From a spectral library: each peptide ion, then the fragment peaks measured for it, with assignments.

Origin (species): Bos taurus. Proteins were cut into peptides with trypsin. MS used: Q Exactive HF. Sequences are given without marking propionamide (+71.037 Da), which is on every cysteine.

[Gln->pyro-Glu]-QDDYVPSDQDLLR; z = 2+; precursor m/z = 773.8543
1059.943/36
1040.555/34
999.584/75
998.582/74
943.482/999 y8+
938.504/28
925.465/45 y8-H2O+
879.353/31
846.427/40 y7+
760.930/30
759.395/56 y6+
644.376/72 y5+
576.230/28
530.183/28
505.155/165 b4+
477.161/335 a4+
472.247/102 y8++
459.151/42
401.288/28 y3+
342.094/82 b3+
331.198/36
303.567/48
284.197/32
246.109/58
243.555/28
228.098/78
197.662/26
189.087/30
187.143/41
183.149/54
175.119/105 y1+
171.112/33
171.077/33
169.134/27
147.113/55
143.081/35
136.076/758 imm Y
130.086/34
129.103/61
120.081/72
116.071/38
110.072/106
107.338/28
Conf.: 99%

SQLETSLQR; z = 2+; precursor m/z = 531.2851
876.409/233
858.397/59
846.466/647 y7+
820.363/84
733.381/348 y6+
703.360/61
676.337/57
656.324/93
650.840/71
615.966/53
604.340/347 y5+
589.295/158
537.748/70
537.254/48
526.448/53
503.292/128 y4+
493.261/88
417.172/56
416.261/177 y3+
335.191/65
331.196/162
329.181/114 b3+
312.154/55 b3-NH3+
303.214/127
295.151/63
293.113/193
270.832/52
265.118/192
249.160/56
243.133/103 int LE
242.151/61 int QL
234.145/65
216.098/988 b2+
215.139/160 int LE-CO
210.122/50
201.124/69 int SL
199.070/124 b2-NH3+
193.097/67
185.128/128
181.061/178
175.119/302 y1+
171.112/76
157.133/662
147.112/203
136.075/475
130.086/88
129.102/214
105.066/440
102.055/102 imm E
101.071/149 imm Q
86.097/999 imm L/I
84.081/94
84.045/60 imm E-H2O
82.517/41
81.472/44
Conf.: 99%

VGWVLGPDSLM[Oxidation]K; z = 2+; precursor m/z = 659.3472
1218.627/24 y11+
1154.606/24
1105.590/19
1018.549/20
975.515/172 y9+
911.518/99 y9-CH4SO+
904.509/22
876.447/623 y8+
858.427/27
812.449/348 y8-CH4SO+
763.363/776 y7+
763.202/19
755.464/46
745.355/30 y7-H2O+
708.392/19
706.343/253 y6+
699.365/467 y7-CH4SO+
642.345/125 y6-CH4SO+
617.260/32
612.347/29 b6+
584.354/19 a6+
583.306/18
560.236/19 int PDSLM[Oxidation]
559.343/28
555.327/77 b5+
553.263/34
527.335/69 a5+
513.282/26
510.304/48
494.265/134 y4+
485.287/18
470.225/26
456.258/149 int GWVL
453.285/22
452.218/19
442.243/227 b4+
430.265/56 y4-CH4SO+
428.264/68
414.250/206 a4+
414.160/18
411.238/68
407.230/40 y3+
400.199/18
397.223/40
378.233/23
371.230/24
369.248/29
354.217/58
343.215/20
343.176/957 b3+
325.186/46
315.181/41 a3+
313.187/24
310.174/29
300.119/29
298.153/60
294.148/153 y2+
286.153/93 int WV
276.137/26 y2-H2O+
270.182/24 int VLG
270.108/24 int GPD
268.165/32 int LGP
261.159/27
260.197/30
258.160/210 int WV-CO
244.167/21
244.108/288 int GW
241.133/40
233.164/50
230.150/26 y2-CH4SO+
226.119/52
225.160/22
216.113/29 int GW-CO
213.160/73 int VL
213.139/19
213.086/25
212.973/41
201.123/36 int SL
197.128/32
187.107/41
187.087/120
185.165/54 int VL-CO
185.092/45
171.112/27 int LG
169.133/44
159.112/146
159.091/999 imm W
159.076/27
157.096/50 b2+
147.113/121 y1+
143.118/26 int LG-CO
136.076/144
132.081/20
130.086/59 y1-NH3+
130.065/43
129.102/101 a2+
120.081/151
110.071/27
101.071/37
97.380/23
Conf.: 99%

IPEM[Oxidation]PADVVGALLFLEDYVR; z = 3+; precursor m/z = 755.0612
2125.981/77
1452.266/72
1295.730/113
1211.600/109
1209.614/151 b12+
1167.654/112 y9+
1096.537/550 b11+
1090.584/90
1070.630/117
1054.552/452 y8+
1051.487/112
1026.488/91
1025.504/303 b10+
983.448/122
975.555/91
957.536/154
952.548/74
941.469/999 y7+
924.449/116 y7-NH3+
880.435/88
878.458/249
876.459/244
870.418/135
869.400/394 b8+
830.487/107
823.385/160
811.391/79
794.400/542 y6+
770.337/152 b7+
764.374/79
763.381/80
706.369/80
692.329/129
681.318/493 y5+
677.344/74
676.338/70
634.284/131
605.805/90
605.312/107
578.300/85
562.279/68
552.279/329 y4+
548.769/400
546.307/88
513.251/571
506.267/112
487.224/79 b4+
484.741/268
451.660/64
449.267/63
437.251/342 y3+
435.206/72
391.233/175
374.136/81 int PEM[Oxidation]
344.146/82
312.157/79
303.559/126
288.204/180
284.196/67
272.170/81
263.139/207
261.158/92
243.135/210
242.149/125 int GAL
233.165/124
229.119/71
228.135/178 int VGA
227.176/134
219.381/68
219.148/61
215.139/157
215.103/218
213.159/66
213.087/79
201.124/260
201.088/81
200.139/84
199.181/187
187.143/130
187.108/240
186.124/70
185.166/87
183.149/175 a2+
183.112/77
175.119/380 y1+
173.129/136
171.113/125
159.091/398
157.134/84
Conf.: 98%

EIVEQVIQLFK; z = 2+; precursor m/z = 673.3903
1123.555/39
1103.645/231 y9+
1004.579/356 y8+
994.415/56
986.569/69 y8-H2O+
960.494/145
904.445/31
903.942/26
875.534/258 y7+
858.508/133 y7-NH3+
857.523/31
810.468/31
748.493/62
747.477/278 y6+
711.401/29
698.375/38 b6+
697.390/33
680.369/68 b6-H2O+
667.320/34
653.284/116
649.425/61
648.408/353 y5+
635.276/82
600.330/37
599.305/38 b5+
598.321/27
581.294/69 b5-H2O+
569.329/28
565.332/31
563.284/25
552.235/79
535.325/234 y4+
524.244/33
518.300/91 y4-NH3+
517.317/55 y4-H2O+
502.282/29
480.752/25
471.251/30 b4+
470.262/58 int IVEQ
456.244/57 int VEQV
454.301/31 int VIQL
453.236/69 b4-H2O+
453.171/54
452.250/94
441.198/28
431.241/42
429.265/70
407.267/167 y3+
357.177/203 int VEQ
355.234/41 int IQL
342.201/99 b3+
342.130/149
341.219/102 int QVI
339.166/81 int VEQ-H2O
324.192/189 b3-H2O+
312.156/31
311.172/32
296.197/73
294.181/249 y2+
276.170/41 y2-H2O+
258.109/104 int EQ
254.150/26
244.165/37
243.134/570 b2+
242.150/103 int IQ
240.097/87 int EQ-H2O
232.140/34
230.114/89 int EQ-CO
229.119/266 int VE
228.134/50 int QV
227.102/40
225.123/123 b2-H2O+
215.139/999 a2+
213.159/57 int IV
213.087/36
212.974/29
201.123/145 int VE-CO
200.140/25 int QV-CO
199.181/26
199.108/27
197.129/177
195.089/26
185.165/54 int IV-CO
185.092/25
183.113/44
175.119/36
170.117/33
159.092/26
159.077/24
147.113/212 y1+
143.118/30
136.076/181
130.086/105 y1-NH3+
129.102/115 y1-H2O+
129.066/71
120.081/125 imm F
110.072/93
104.054/67
102.055/100 a1+
101.071/83 imm Q
Conf.: 99%